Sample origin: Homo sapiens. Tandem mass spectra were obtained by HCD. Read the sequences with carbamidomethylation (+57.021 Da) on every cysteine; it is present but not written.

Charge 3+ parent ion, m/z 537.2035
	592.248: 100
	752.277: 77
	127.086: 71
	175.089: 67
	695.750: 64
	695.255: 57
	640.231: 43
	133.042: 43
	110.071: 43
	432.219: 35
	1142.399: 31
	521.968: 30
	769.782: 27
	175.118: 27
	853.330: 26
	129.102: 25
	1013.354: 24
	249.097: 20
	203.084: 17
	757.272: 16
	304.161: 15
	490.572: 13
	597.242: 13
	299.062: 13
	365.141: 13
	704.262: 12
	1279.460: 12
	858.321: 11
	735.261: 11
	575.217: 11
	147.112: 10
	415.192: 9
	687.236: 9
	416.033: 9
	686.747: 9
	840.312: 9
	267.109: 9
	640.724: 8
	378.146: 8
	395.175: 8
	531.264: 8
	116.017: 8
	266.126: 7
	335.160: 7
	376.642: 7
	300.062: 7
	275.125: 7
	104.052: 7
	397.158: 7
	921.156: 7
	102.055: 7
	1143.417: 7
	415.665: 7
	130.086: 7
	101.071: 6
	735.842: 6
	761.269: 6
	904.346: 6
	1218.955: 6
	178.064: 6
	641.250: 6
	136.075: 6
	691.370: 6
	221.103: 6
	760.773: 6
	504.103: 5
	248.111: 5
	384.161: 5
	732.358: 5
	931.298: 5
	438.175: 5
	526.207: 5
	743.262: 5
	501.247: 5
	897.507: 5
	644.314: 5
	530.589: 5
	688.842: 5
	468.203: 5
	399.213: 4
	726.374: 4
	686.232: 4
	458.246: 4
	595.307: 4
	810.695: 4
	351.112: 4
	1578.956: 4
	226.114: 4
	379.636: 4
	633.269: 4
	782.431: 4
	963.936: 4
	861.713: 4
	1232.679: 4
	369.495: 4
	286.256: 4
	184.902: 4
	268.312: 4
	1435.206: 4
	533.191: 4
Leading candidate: AMQHQ(+0.98)CTCCQER - 99%
Mods: deamidation on Q5
Chemical formula: C59H96N22O23S4
Monoisotopic mass: 1608.5902 Da
Precursor error: -0.9 ppm
Bonds covered: 11 of 11
Species: Homo sapiens
Precursor neutral mass: 1608.589 Da
Residues the ladder does not order: none
Assigned peaks:
101.071	immonium Q
102.055	immonium E
104.052	immonium M
110.071	immonium H
133.042	immonium C(cam)
175.089	a2
175.118	y1
203.084	b2
266.126	internal QH
267.109	internal HQ(+0.98)
304.161	y2
376.642	y5²⁺
415.192	y3-NH3
432.219	y3
468.203	b4
526.207	internal MQHQ(+0.98)
575.217	y4-NH3
592.248	y4
597.242	b5
640.231	y9²⁺
695.255	y10-H2O²⁺
695.750	y10-NH3²⁺
704.262	y10²⁺
752.277	y5
757.272	b6
760.773	y11-H2O²⁺
761.269	y11-NH3²⁺
769.782	y11²⁺
840.312	b7-H2O
853.330	y6
858.321	b7
1013.354	y7
1142.399	y8
1279.460	y9